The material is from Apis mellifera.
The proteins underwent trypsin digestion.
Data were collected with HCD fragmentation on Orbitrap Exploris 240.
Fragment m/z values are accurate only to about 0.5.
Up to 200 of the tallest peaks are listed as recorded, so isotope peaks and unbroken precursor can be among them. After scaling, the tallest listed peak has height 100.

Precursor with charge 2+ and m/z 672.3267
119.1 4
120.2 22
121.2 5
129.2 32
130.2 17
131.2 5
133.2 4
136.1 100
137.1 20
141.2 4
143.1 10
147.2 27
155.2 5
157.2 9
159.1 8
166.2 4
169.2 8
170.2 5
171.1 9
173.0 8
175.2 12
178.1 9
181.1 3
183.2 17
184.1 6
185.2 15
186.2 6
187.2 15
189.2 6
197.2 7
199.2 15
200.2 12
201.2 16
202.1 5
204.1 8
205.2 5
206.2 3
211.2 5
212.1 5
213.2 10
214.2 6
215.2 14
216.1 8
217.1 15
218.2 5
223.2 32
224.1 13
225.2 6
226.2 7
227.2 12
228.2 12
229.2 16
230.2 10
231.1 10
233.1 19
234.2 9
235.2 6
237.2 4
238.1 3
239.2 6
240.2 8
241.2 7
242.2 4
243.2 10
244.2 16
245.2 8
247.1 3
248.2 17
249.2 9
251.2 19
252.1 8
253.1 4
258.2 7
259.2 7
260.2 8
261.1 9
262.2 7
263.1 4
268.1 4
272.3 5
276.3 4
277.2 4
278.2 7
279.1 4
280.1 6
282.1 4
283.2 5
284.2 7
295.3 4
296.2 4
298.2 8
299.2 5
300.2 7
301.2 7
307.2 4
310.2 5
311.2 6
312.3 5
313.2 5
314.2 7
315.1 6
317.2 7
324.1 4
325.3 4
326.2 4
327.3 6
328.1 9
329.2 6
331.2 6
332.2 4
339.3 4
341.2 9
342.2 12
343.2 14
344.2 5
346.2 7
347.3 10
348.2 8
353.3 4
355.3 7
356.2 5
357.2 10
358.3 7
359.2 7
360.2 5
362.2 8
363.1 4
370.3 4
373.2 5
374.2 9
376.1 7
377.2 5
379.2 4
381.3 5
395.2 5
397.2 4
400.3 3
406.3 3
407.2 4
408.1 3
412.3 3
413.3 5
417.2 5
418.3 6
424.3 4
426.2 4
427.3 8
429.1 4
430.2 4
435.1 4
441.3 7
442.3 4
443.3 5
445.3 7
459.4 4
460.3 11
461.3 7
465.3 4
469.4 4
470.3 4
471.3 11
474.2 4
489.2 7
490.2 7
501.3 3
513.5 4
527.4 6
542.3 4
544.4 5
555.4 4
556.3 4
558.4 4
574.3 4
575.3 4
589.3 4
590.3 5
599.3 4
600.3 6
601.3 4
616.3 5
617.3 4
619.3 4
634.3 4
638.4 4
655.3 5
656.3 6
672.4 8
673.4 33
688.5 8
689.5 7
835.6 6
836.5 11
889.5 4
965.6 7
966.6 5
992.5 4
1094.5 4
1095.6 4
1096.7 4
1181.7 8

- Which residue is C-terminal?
  That is lysine (K).

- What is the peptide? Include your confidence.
  #1 YSEEFNNIVTK (0.99)

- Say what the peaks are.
  120.2 [immonium F], 129.2 [y1-H2O], 147.2 [y1], 223.2 [a2], 231.1 [y2-NH3], 233.1 [b2-H2O], 248.2 [y2], 251.2 [b2], 347.3 [y3], 362.2 [b3-H2O], 460.3 [y4], 656.3 [b5], 688.5 [y6], 835.6 [y7], 1096.7 [b9]

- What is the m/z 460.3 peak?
  The peak at m/z 460.3 comes from y4, that is, the last 4 residues (IVTK), charge 1+.

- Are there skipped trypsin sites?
  None present.